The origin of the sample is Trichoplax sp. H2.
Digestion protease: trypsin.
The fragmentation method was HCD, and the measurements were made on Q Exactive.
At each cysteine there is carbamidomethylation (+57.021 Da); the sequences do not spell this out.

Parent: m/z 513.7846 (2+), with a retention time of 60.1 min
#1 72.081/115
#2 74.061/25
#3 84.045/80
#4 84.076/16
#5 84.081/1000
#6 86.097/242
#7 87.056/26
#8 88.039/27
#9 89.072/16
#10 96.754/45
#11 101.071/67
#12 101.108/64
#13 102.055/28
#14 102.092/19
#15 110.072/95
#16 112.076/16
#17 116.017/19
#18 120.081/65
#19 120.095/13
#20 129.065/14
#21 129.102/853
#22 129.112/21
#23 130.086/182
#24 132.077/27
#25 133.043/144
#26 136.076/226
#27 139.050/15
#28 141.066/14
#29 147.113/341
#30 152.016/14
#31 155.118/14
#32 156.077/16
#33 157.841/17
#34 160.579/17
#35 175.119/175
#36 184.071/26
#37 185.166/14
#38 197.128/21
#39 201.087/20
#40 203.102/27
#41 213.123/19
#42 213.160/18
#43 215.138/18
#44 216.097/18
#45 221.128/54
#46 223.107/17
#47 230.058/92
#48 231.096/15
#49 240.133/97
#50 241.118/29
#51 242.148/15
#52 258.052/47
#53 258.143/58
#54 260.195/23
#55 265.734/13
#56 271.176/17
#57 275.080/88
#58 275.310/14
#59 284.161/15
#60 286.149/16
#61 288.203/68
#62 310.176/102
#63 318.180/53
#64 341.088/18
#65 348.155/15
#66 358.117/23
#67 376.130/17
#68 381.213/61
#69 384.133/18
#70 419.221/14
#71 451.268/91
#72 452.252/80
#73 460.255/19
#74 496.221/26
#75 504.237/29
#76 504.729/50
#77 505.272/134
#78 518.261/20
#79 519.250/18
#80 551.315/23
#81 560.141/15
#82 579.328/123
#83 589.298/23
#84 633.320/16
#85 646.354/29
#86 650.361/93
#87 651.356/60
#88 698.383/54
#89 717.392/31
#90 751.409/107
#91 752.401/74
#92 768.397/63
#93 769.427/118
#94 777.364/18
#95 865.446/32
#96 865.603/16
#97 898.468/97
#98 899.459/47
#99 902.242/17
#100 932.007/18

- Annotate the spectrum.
  72.08 (immonium V), 84.05 (immonium E-H2O), 84.08 (immonium K-NH3), 101.11 (a1), 102.06 (immonium E), 120.08 (immonium F), 129.10 (y1-H2O), 130.09 (y1-NH3), 136.08 (immonium Y), 147.11 (y1), 240.13 (b2-H2O), 241.12 (b2-NH3), 242.15 (int VAA), 258.14 (b2), 310.18 (y2), 318.18 (int AFV), 348.16 (int EAF), 381.21 (y3), 452.25 (y4), 505.27 (prec-NH3^2), 551.32 (y5), 646.35 (b6), 698.38 (y6), 717.39 (b7), 752.40 (y7-NH3), 769.43 (y7), 898.47 (y8)

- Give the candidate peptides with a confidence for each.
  {"KEAFVAAYK": "99%"}
Likely also present: CNTAQYLR (2+, m/z 513.25): 175.12 (y1), 275.08 (b2), 288.20 (y2), 376.13 (b3), 451.27 (y3), 579.33 (y4), 650.36 (y5), 751.41 (y6), 865.45 (y7)